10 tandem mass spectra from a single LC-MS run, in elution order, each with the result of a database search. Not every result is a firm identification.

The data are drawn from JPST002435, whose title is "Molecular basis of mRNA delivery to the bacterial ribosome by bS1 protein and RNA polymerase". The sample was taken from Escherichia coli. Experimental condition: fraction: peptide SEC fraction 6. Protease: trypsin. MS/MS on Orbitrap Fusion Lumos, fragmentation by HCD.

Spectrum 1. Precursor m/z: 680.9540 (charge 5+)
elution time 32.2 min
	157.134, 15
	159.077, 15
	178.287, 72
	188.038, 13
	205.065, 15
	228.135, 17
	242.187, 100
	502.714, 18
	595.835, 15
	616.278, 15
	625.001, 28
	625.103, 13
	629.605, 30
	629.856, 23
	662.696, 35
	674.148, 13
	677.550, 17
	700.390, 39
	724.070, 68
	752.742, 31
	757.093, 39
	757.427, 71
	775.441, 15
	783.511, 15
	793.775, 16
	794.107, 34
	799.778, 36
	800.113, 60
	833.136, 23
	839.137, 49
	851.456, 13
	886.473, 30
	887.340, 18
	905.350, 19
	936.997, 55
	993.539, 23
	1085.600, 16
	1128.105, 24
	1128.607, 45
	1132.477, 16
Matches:
  DANDTGSTE[Methyl]VQVALLTAQINHLQGHFAE[Methyl]HKK	0.15
  D[Methyl]ANDTGSTEVQVALLTAQINHLQGHFAE[Methyl]HKK	0.05
  DAND[Methyl]TGSTEVQVALLTAQINHLQGHFAE[Methyl]HKK	0.05
Same sequence; the site is what is uncertain.
Fragment matches (best match): 159.077 = a2, 625.001 = y16+++, 662.696 = y17+++, 677.550 = prec-NH3^5, 700.390 = y18+++, 724.070 = y19+++, 757.093 = y20+++, 757.427 = y20+++ iso1, 799.778 = y21+++, 800.113 = y21+++ iso1, 886.473 = y15++, 887.340 = b9-H2O, 905.350 = b9, 936.997 = y16++, 993.539 = y17++, 1085.600 = y19++, 1132.477 = b11

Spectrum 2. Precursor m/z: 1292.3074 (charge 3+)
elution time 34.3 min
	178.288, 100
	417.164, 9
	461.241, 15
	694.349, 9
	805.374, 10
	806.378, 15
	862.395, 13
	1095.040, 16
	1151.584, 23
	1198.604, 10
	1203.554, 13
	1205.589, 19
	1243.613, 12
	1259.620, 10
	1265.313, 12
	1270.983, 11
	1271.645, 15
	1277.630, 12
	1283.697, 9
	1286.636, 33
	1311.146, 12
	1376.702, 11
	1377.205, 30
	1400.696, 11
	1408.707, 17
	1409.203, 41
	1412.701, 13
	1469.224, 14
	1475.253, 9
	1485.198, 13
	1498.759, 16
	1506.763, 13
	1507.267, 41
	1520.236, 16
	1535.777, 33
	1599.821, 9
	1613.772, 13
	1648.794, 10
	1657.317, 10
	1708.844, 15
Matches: no peptide assigned

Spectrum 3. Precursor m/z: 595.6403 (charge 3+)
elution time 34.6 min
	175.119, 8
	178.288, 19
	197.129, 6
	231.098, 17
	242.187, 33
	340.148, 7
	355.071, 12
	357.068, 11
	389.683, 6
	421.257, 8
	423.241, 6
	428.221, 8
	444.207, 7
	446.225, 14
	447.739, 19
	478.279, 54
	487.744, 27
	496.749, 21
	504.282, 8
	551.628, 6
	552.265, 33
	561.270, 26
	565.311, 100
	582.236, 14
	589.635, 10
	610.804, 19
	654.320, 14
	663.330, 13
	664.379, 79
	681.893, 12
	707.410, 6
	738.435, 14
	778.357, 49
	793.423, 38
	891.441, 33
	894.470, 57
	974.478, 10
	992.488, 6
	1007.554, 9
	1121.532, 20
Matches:
  DPHTMPVITEVSGFVR	0.99
Elemental formula: C79H125N21O24S
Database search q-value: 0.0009
Residues the ladder does not order: D1-M5, F14-V15
Fragment matches: 175.119 = y1, 197.129 = int(PV), 231.098 = int(TE), 340.148 = b6++, 389.683 = b7++, 421.257 = y3, 446.225 = b8++, 447.739 = y8++, 478.279 = y4, 487.744 = b9-H2O++, 496.749 = b9++, 504.282 = y9++, 552.265 = b10-H2O++, 561.270 = b10++, 565.311 = y5, 582.236 = b5, 589.635 = prec-H2O+++, 610.804 = b11++, 654.320 = b12++, 663.330 = int(PHTMPV), 664.379 = y6, 778.357 = b7, 793.423 = y7, 891.441 = b8, 894.470 = y8, 974.478 = b9-H2O, 992.488 = b9, 1007.554 = y9, 1121.532 = b10

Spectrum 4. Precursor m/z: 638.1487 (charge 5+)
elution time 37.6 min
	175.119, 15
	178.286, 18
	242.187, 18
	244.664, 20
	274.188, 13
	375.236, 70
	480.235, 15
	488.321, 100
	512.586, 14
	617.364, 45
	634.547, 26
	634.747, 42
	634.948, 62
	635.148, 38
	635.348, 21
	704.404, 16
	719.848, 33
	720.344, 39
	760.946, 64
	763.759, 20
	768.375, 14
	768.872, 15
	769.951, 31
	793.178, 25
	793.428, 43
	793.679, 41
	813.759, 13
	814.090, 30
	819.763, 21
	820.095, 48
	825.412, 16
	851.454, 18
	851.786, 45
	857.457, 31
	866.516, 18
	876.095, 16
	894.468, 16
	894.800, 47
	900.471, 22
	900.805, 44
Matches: not identified

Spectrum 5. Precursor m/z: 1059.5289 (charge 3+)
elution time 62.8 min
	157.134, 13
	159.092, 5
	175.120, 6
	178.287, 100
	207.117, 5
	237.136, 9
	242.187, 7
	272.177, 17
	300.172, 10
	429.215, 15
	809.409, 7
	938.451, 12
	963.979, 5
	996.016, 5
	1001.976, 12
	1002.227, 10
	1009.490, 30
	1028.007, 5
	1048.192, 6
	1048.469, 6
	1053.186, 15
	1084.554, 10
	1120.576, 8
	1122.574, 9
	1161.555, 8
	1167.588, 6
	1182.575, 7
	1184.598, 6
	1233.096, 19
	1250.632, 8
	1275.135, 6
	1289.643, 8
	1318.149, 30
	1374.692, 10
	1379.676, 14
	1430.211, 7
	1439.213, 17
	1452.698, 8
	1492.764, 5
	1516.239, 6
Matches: unidentified

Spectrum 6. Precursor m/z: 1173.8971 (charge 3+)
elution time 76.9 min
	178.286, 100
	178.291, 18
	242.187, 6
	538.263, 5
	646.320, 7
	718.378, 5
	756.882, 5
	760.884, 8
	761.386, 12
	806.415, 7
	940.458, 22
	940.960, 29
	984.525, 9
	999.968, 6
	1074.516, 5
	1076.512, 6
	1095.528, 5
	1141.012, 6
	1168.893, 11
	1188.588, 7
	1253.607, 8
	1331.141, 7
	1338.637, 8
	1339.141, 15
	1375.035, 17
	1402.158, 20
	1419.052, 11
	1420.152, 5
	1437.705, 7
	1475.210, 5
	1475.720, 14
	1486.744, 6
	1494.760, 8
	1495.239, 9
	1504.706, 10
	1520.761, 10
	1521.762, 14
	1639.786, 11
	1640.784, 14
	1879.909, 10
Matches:
  GDN[Deamidated]MIVLTPSDHM[Oxidation]LVPDFPGLSEDGITITFDR	0.40
Fragment matches: 538.263 = y4, 760.884 = y14++, 761.386 = y14++ iso1, 940.458 = y17++, 940.960 = y17++ iso1, 1188.588 = y21++, 1253.607 = y11, 1520.761 = y14, 1521.762 = y14 iso1, 1640.784 = b15, 1879.909 = y17

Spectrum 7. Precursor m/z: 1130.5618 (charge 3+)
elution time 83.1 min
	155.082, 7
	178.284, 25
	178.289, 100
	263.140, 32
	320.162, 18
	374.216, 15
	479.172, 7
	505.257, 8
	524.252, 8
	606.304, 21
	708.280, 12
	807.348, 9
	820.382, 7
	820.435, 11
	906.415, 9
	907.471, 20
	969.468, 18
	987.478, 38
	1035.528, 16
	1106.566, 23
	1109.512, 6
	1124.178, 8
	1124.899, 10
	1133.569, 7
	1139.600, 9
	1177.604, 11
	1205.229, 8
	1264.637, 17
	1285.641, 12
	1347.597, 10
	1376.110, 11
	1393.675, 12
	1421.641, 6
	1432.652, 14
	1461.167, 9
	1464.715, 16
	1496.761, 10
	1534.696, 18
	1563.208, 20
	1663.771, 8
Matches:
  QSSE[Methyl]QNLSVPVALEAASSIAESAAQSTITMQAR	0.35
Fragment matches: 374.216 = y3, 505.257 = y4, 606.304 = y5, 820.435 = y7, 907.471 = y8, 969.468 = b9-H2O, 987.478 = b9, 1035.528 = y9, 1106.566 = y10, 1124.899 = prec-NH3+++, 1177.604 = y11, 1264.637 = y12, 1393.675 = y13, 1464.715 = y14, 1496.761 = b14

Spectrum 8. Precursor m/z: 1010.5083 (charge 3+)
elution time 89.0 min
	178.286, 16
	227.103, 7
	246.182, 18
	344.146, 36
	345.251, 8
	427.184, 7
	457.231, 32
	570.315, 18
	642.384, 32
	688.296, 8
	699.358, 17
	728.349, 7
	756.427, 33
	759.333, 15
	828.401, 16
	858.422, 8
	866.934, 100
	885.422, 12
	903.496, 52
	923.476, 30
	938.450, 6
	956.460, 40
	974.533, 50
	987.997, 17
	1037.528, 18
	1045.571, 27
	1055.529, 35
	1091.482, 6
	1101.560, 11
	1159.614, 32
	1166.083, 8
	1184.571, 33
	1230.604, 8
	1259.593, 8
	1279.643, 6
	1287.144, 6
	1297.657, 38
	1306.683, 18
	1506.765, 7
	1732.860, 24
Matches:
  DDLLLEEGAVELPEGE[Methyl]FNAAFNPEAVVK	0.80
  DDLLLEEGAVELPE[Methyl]GEFNAAFNPEAVVK	0.10
Same sequence; the site is what is uncertain.
Fragment matches (best match): 227.103 = int(PE), 246.182 = y2, 344.146 = b3, 345.251 = y3, 427.184 = int(PEGE[Methyl]), 457.231 = b4, 570.315 = b5, 642.384 = y6, 688.296 = int(PEGE[Methyl]FN), 699.358 = b6, 756.427 = y7, 828.401 = b7, 858.422 = y16-NH3++, 866.934 = y16++, 885.422 = b8, 903.496 = y8, 923.476 = y17++, 938.450 = b9-H2O, 956.460 = b9, 974.533 = y9, 987.997 = y18++, 1037.528 = y19++, 1045.571 = y10, 1055.529 = b10, 1101.560 = y21++, 1159.614 = y11, 1166.083 = y22++, 1184.571 = b11, 1230.604 = y23++, 1279.643 = b12-H2O, 1287.144 = y24++, 1297.657 = b12, 1306.683 = y12, 1506.765 = y14, 1732.860 = y16

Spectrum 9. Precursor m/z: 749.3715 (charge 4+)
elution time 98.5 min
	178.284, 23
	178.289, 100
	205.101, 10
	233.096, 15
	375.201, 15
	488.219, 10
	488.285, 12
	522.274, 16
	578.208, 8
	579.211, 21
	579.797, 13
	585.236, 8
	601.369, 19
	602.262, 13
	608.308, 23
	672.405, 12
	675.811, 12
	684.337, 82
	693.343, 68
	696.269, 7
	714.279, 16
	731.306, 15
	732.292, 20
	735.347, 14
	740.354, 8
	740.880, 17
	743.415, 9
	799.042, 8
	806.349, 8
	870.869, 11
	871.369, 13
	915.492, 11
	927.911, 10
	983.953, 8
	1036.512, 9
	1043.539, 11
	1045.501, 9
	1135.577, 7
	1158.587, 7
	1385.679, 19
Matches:
  AADTEDEAKFSEW[Dioxidation]VELLLDQALLAER	0.30
Fragment matches: 375.201 = y3, 488.285 = y4, 601.369 = y5, 672.405 = y6, 806.349 = b14++, 870.869 = b15++, 871.369 = b15++ iso1, 915.492 = y8, 983.953 = b17++

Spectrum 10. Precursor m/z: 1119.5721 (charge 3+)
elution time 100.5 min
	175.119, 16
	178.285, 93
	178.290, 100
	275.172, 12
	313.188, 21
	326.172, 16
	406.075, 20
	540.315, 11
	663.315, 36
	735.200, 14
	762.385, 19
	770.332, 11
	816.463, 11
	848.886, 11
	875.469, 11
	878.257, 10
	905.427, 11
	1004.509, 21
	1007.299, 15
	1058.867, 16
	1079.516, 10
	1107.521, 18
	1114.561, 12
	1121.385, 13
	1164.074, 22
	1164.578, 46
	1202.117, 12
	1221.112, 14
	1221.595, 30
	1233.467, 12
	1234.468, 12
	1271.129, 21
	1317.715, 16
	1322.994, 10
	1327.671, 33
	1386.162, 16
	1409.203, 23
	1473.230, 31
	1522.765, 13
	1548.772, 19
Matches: no confident match